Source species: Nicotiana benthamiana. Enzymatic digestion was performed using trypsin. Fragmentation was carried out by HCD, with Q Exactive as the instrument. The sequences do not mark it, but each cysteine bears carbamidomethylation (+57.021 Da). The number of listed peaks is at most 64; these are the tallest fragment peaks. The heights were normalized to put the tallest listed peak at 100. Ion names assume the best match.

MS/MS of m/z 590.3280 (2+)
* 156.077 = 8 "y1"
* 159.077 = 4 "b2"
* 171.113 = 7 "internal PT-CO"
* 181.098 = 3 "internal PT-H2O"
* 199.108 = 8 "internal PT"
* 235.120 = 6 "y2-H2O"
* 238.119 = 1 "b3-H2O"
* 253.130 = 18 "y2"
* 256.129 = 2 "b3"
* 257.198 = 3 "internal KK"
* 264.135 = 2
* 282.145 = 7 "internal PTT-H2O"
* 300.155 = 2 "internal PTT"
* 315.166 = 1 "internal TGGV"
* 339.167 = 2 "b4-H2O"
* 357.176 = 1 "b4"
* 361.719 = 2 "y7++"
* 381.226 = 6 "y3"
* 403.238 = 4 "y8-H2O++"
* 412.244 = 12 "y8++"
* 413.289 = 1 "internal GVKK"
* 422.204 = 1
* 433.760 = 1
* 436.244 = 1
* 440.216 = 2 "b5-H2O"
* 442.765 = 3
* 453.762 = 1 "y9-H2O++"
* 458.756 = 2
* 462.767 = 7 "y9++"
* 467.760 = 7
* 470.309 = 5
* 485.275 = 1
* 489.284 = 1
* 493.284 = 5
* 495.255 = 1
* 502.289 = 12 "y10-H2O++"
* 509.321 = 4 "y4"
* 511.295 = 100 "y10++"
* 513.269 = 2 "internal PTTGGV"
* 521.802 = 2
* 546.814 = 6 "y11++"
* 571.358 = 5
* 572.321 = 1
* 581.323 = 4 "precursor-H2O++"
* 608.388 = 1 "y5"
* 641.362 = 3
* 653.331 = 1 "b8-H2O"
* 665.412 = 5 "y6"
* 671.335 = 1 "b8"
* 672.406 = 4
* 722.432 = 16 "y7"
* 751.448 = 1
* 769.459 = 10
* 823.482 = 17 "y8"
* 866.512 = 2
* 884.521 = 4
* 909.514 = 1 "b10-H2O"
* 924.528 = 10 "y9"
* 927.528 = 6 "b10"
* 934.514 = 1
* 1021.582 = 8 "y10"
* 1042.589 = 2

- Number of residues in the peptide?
  Its length is 12 residues.

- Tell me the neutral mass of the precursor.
  1178.641 Da, obtained as 2 × (m/z − 1.00728).

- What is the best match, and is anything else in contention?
  SAPTTGGVKKPH
Estimated confidence: 99%